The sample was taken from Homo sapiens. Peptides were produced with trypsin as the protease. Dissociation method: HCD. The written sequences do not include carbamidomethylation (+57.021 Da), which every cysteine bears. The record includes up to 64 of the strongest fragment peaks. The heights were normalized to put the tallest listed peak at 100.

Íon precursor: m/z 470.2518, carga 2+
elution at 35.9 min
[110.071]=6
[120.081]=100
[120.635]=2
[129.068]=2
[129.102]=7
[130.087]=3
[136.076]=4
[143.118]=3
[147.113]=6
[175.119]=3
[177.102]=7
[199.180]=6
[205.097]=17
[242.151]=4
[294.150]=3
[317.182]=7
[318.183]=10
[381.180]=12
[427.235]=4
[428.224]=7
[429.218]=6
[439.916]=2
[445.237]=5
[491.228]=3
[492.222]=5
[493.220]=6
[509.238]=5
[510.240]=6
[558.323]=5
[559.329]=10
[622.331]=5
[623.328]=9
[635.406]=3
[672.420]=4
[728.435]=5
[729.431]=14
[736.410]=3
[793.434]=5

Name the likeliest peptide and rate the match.
FGLIQSM[+15.9949]K
How sure: 99%
Other possibilities: none close

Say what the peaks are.
120.081 (imm F); 129.102 (y1-H2O+); 130.087 (y1-NH3+); 147.113 (y1+); 177.102 (a2+); 205.097 (b2+); 242.151 (int IQ); 294.150 (y2+); 317.182 (y3-CH4SO+); 318.183 (b3+); 381.180 (y3+); 491.228 (y4-H2O+); 509.238 (y4+); 558.323 (y5-CH4SO+); 559.329 (b5+); 622.331 (y5+); 728.435 (y7-CH4SO+)

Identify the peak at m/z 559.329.
m/z 559.329 corresponds to b5+, i.e. the first 5 residues (FGLIQ), charge 1+.

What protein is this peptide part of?
IST1 homolog (IST1, P53990), residues 83 to 90.

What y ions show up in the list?
y1, y2, y3, y4 and y5.